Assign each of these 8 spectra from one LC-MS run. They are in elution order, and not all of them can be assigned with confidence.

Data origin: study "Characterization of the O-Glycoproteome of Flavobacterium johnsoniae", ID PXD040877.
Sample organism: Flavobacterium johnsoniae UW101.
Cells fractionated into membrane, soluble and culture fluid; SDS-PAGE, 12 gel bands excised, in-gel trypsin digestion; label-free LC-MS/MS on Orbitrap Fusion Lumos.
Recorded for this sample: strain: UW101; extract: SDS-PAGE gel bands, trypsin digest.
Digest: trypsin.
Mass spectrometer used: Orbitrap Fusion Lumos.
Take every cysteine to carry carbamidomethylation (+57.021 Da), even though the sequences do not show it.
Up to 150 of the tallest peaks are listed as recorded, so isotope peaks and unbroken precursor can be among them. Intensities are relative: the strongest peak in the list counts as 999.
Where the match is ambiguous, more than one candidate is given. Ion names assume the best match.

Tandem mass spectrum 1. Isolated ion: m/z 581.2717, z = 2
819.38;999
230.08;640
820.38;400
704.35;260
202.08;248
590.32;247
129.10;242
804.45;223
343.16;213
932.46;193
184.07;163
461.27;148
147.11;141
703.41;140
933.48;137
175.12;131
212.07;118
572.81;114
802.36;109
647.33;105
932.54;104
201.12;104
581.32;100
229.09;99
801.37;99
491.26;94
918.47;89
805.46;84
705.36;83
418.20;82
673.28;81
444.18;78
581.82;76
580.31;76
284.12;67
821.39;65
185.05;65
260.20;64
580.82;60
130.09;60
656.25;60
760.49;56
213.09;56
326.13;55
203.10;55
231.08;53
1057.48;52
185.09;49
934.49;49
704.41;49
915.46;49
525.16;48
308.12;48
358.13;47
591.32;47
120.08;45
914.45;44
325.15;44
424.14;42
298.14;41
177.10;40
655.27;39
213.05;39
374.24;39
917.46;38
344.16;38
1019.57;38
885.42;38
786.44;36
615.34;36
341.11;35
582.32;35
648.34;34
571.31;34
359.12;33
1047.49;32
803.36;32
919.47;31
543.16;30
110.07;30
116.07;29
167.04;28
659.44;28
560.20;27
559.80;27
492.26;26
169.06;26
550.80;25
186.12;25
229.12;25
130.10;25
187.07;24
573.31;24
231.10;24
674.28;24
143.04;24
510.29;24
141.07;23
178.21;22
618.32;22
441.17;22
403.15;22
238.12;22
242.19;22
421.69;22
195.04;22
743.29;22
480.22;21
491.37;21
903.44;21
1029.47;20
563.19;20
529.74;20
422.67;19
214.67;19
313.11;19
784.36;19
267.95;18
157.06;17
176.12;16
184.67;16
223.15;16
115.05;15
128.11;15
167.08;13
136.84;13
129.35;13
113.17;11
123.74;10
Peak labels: internal GG at 115.05; y1-H2O at 129.10; y1-NH3 at 130.09; y1-H2O iso1 at 130.10; y1 at 147.11; internal GE-H2O at 169.06; internal GE at 187.07; internal DL-CO at 201.12; a2 at 202.08; b2-H2O at 212.07; b2-NH3 at 213.05; internal DL at 229.12; b2 at 230.08; b2 iso1 at 231.08; y2-H2O at 242.19; y2 at 260.20; b3-H2O at 325.15; b3-NH3 at 326.13; b3 at 343.16; b3 iso1 at 344.16; internal N(deam)GGE at 359.12; y3 at 374.24; y4 at 461.27; y6 at 647.33; y6 iso1 at 648.34; y7 at 704.35; y7 iso1 at 705.36; y8-H2O at 801.37; y8-NH3 at 802.36; y8-NH3 iso1 at 803.36; y8 at 819.38; y8 iso1 at 820.38; y8 iso2 at 821.39; y9-H2O at 914.45; y9-H2O iso1 at 915.46; y9 at 932.46; y10-H2O at 1029.47; y10 at 1047.49
Candidate peptides:
1) NDLN(deam)GGESNIK [very strong, 99%]
Cleavages seen: 9 of 10

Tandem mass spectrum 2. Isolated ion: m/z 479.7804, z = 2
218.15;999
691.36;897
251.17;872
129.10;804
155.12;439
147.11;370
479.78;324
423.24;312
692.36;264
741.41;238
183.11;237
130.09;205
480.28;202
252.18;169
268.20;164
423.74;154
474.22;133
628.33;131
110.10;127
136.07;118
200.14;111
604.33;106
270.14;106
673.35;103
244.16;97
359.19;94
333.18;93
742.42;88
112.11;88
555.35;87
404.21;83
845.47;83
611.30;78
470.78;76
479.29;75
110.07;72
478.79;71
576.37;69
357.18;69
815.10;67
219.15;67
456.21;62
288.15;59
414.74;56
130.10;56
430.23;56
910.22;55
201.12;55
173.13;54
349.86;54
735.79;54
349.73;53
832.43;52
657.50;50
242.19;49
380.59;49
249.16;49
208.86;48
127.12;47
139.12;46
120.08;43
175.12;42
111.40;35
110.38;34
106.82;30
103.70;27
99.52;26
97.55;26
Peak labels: no assignments
Candidate peptides: no peptide assigned

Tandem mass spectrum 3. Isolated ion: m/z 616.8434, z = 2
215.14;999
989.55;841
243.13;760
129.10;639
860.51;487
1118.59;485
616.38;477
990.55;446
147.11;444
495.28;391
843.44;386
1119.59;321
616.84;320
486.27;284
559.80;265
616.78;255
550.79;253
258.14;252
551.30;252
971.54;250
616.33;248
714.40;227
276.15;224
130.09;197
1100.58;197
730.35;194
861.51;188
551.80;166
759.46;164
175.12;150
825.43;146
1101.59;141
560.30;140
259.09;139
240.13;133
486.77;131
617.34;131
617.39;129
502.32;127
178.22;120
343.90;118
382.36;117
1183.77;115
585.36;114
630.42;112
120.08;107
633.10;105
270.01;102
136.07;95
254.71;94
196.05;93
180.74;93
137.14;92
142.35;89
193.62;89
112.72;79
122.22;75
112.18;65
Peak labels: y1-H2O at 129.10; y1-NH3 at 130.09; y1 at 147.11; a2 at 215.14; b2 at 243.13; y2-H2O at 258.14; internal EE at 259.09; y2 at 276.15; y8-H2O^2+ at 486.27; y8-H2O^2+ iso1 at 486.77; y8^2+ at 495.28; y4 at 502.32; y9-H2O^2+ at 550.79; y9-H2O^2+ iso1 at 551.30; y9-H2O^2+ iso2 at 551.80; y9^2+ at 559.80; y9^2+ iso1 at 560.30; y5 at 630.42; b6 at 730.35; y6 at 759.46; b7-H2O at 825.43; b7 at 843.44; y7 at 860.51; y7 iso1 at 861.51; y8-H2O at 971.54; y8 at 989.55; y8 iso1 at 990.55; y9-H2O at 1100.58; y9-H2O iso1 at 1101.59; y9 at 1118.59; y9 iso1 at 1119.59
Candidate peptides:
1) IEETEKLIEK isolated at M+1 [very strong, 99%]
Cleavages seen: 9 of 9

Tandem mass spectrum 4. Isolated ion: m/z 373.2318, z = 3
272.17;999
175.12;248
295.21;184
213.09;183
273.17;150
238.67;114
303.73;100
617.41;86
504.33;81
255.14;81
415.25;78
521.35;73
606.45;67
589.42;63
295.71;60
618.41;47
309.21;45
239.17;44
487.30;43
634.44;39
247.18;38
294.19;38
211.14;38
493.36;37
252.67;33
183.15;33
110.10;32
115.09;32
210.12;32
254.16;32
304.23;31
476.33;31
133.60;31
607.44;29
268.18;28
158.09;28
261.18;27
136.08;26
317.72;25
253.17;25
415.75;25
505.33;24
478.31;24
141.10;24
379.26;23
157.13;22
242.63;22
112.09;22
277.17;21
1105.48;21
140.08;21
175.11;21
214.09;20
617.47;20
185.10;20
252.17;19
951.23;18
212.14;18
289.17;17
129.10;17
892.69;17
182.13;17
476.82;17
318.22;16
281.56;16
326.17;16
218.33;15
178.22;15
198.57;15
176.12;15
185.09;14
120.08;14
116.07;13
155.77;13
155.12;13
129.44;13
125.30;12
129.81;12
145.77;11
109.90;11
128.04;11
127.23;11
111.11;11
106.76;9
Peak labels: immonium R-NH3 at 112.09; b1 at 155.12; y1-NH3 at 158.09; y1 at 175.12; y1 iso1 at 176.12; internal PL-CO at 183.15; internal PD-CO at 185.09; internal PL at 211.14; internal PD at 213.09; internal PD iso1 at 214.09; y4^2+ at 242.63; b4-H2O^2+ at 252.17; b4-NH3^2+ at 252.67; y2-H2O at 254.16; y2-NH3 at 255.14; b4^2+ at 261.18; y2 at 272.17; y2 iso1 at 273.17; b2-NH3 at 294.19; b5-NH3^2+ at 309.21; b5^2+ at 317.72; b5^2+ iso1 at 318.22; internal LPD at 326.17; b7-NH3^2+ at 415.25; b7-NH3^2+ iso1 at 415.75; a4 at 493.36; b4-NH3 at 504.33; b4-NH3 iso1 at 505.33; b4 at 521.35; a5 at 606.45; a5 iso1 at 607.44; b5-NH3 at 617.41; b5-NH3 iso1 at 618.41; b5 at 634.44
Candidate peptides:
1) (+26)-KRPLLPDPR [moderate, 70%]

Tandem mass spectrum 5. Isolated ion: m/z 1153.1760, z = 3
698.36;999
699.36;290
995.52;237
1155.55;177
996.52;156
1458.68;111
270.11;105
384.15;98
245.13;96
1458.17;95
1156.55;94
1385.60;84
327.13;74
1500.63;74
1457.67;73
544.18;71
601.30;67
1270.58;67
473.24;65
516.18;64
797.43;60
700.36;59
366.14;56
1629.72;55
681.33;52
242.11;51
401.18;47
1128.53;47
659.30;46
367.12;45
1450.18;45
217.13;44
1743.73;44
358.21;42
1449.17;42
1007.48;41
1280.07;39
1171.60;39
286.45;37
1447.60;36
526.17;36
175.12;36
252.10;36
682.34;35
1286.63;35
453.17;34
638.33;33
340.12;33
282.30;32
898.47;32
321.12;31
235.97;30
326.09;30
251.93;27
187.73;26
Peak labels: y1 at 175.12; internal PF-CO at 217.13; a2 at 242.11; internal PF at 245.13; b2-H2O at 252.10; b2 at 270.11; b3 at 327.13; internal PFL at 358.21; b4-H2O at 366.14; b4-NH3 at 367.12; b4 at 384.15; internal PFLD at 473.24; a5 at 516.18; b5-H2O at 526.17; b5 at 544.18; y6 at 601.30; internal PFLDAD at 659.30; y7-NH3 at 681.33; y7-NH3 iso1 at 682.34; y7 at 698.36; y7 iso1 at 699.36; y7 iso2 at 700.36; y8 at 797.43; y9 at 898.47; y10 at 995.52; y10 iso1 at 996.52; y21^2+ at 1128.53; y11 at 1155.55; y11 iso1 at 1156.55; y12 at 1270.58; y13 at 1385.60; y27-NH3^2+ at 1449.17; y27^2+ at 1457.67; y27^2+ iso1 at 1458.17; y27^2+ iso2 at 1458.68; y14 at 1500.63
Candidate peptides:
1) (+26)-ENGGCPFLDADKDGVLDKDDDCPTVPGPASNR [strong, 85%]
Cleavages seen: 15 of 31

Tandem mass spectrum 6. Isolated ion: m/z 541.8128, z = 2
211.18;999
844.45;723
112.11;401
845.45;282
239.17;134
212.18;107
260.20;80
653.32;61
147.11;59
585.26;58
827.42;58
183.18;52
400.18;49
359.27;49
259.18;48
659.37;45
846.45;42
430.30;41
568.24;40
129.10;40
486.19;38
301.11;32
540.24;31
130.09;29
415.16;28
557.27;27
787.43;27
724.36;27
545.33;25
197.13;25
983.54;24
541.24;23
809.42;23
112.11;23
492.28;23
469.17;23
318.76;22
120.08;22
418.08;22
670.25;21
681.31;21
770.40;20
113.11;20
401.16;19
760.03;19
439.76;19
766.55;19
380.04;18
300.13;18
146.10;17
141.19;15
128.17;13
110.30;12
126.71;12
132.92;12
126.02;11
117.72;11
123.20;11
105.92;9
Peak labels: no assignments
Candidate peptides: no reliable match

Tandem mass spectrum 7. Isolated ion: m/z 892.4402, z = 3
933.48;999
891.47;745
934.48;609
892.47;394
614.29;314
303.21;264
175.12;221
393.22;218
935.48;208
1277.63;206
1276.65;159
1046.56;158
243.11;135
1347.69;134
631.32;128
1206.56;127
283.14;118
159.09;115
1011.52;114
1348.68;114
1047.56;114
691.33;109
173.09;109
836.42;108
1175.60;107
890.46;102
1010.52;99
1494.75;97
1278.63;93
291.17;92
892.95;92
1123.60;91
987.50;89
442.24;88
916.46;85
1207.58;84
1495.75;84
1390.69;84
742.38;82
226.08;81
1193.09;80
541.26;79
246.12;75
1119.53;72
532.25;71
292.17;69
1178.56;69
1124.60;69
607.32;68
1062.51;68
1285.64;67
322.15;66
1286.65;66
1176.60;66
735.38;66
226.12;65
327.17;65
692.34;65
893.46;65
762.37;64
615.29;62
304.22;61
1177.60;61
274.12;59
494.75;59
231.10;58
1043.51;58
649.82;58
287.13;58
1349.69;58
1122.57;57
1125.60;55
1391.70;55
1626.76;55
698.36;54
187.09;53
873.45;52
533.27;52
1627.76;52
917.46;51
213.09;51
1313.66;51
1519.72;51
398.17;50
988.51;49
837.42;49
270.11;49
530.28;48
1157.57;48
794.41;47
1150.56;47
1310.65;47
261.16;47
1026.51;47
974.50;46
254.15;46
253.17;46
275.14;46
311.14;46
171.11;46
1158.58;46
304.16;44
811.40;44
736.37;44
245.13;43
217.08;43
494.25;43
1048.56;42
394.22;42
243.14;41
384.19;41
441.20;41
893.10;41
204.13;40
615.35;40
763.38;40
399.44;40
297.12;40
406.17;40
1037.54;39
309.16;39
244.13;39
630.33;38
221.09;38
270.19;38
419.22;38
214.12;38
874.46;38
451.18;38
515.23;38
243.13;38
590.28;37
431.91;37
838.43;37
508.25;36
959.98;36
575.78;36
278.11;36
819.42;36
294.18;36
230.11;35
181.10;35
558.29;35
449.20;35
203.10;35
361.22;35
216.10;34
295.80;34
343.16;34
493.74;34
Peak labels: immonium W at 159.09; internal AT at 173.09; y1 at 175.12; internal TE-CO at 203.10; internal TE-H2O at 213.09; internal TQ at 230.11; internal TE at 231.10; internal EI at 243.13; internal DK at 244.13; internal SW-CO at 246.12; b2-NH3 at 253.17; b2 at 270.19; internal SW at 274.12; internal YF-CO at 283.14; y5^2+ at 304.16; internal PTQ-H2O at 309.16; internal YF at 311.14; internal PTQ at 327.17; y3 at 393.22; y3 iso1 at 394.22; b4 at 442.24; internal FATE at 449.20; y4 at 508.25; internal PTQVD at 541.26; y5-NH3 at 590.28; y5 at 607.32; b6 at 614.29; b6 iso1 at 615.29; y11-NH3^2+ at 630.33; y6 at 735.38; b7 at 742.38; b8-H2O at 811.40; y7 at 836.42; y7 iso1 at 837.42; y7 iso2 at 838.43; y8-NH3 at 916.46; y8-NH3 iso1 at 917.46; y8 at 933.48; y8 iso1 at 934.48; y8 iso2 at 935.48; y9 at 1046.56; y9 iso1 at 1047.56; y9 iso2 at 1048.56; a10 at 1150.56; y10-H2O at 1157.57; y10-H2O iso1 at 1158.58; y10 at 1175.60; y10 iso1 at 1176.60; y10 iso2 at 1177.60; b10 at 1178.56; y11 at 1276.65; y12 at 1347.69; y12 iso1 at 1348.68; y12 iso2 at 1349.69; y13 at 1494.75; y13 iso1 at 1495.75; b14 at 1626.76; b14 iso1 at 1627.76
Candidate peptides:
1) IRGDGDKSWYFATEIPTQVDFAR isolated at M+3 [very strong, 99%]
Cleavages seen: 16 of 22

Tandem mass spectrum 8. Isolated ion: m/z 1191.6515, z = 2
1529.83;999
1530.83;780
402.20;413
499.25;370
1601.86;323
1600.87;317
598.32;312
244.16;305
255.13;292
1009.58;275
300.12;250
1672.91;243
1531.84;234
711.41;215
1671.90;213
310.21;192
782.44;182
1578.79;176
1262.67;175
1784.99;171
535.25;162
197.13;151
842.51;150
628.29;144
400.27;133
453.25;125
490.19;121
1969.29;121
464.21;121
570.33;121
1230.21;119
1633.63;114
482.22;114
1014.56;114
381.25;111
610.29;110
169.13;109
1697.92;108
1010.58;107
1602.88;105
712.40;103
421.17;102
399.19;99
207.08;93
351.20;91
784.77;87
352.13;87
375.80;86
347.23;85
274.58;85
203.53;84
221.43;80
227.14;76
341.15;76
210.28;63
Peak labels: internal PV-CO at 169.13; internal PV at 197.13; a2 at 227.14; b2 at 255.13; internal PVL at 310.21; internal PVLA at 381.25; y3 at 400.27; b3 at 402.20; internal TFGD at 421.17; b4 at 499.25; a5 at 570.33; b5 at 598.32; b6 at 711.41; b7 at 782.44; y7 at 842.51; y9 at 1014.56; y11 at 1262.67; y14 at 1529.83; y14 iso1 at 1530.83; y14 iso2 at 1531.84; y15 at 1600.87; y15 iso1 at 1601.86; y15 iso2 at 1602.88; y16 at 1671.90; y16 iso1 at 1672.91; y17 at 1784.99
Candidate peptides:
1) (+26)-LDFPVLAAPAVTFGDITEVPKR [strong, 90%]
Cleavages seen: 11 of 21